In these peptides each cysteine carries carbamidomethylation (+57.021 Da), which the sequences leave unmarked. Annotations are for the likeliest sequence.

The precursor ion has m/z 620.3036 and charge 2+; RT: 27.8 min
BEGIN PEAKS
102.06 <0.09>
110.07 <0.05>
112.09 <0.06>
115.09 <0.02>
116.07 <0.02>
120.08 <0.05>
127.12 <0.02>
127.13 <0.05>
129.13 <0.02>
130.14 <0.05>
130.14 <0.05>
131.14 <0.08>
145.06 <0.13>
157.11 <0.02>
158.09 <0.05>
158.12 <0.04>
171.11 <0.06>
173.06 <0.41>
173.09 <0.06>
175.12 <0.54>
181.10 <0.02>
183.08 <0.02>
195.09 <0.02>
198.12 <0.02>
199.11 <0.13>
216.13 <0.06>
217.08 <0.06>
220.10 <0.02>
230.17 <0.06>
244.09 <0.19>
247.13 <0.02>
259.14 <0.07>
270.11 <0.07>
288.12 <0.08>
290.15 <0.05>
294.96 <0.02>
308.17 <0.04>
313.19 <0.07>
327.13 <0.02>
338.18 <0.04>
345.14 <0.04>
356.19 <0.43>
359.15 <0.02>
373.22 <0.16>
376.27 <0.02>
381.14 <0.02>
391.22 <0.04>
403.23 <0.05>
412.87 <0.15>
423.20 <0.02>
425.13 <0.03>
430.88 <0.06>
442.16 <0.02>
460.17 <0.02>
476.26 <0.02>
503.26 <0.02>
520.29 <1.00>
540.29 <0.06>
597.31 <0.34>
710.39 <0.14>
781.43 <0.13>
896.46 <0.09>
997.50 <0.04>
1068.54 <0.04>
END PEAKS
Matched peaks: 175.12 -> y1 +R, 290.15 -> y2 +D, 403.23 -> y3 +L, 540.29 -> y4 +H, 597.31 -> y5 +G, 710.39 -> y6 +I, 781.43 -> y7 +A, 391.22 -> y7²⁺, 896.46 -> y8 +D, 997.50 -> y9 +T, 1068.54 -> y10 +A, 157.11 -> y1-H2O, 158.09 -> y1-NH3, 270.11 -> internal ATD-H2O, 288.12 -> internal ATD, 308.17 -> internal IGH, 359.15 -> internal ATDA, 423.20 -> internal GHLD, 102.06 -> E immonium, 110.07 -> H immonium, 112.09 -> R-NH3 immonium
Top hit: (ac)-EATDAIGHLDR
How sure: 99%
Other contenders: -
Mods: acetylation on the N-terminus | Elemental formula: C51H82N16O20 | Explained intensity: 34% | Backbone bonds with an ion: 10 of 10 | Protein's organism: Homo sapiens | Measured neutral mass: 1238.593 Da | Order taken from the database: none

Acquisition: The sample was taken from Homo sapiens. Recorded for this sample: strain: U1810; material: lung cancer cell line cells; time: 32 h after transfection; method: TMT-10plex, HiRIEF, Q Exactive. The proteins had been digested by trypsin. The peptide ions were fragmented by HCD.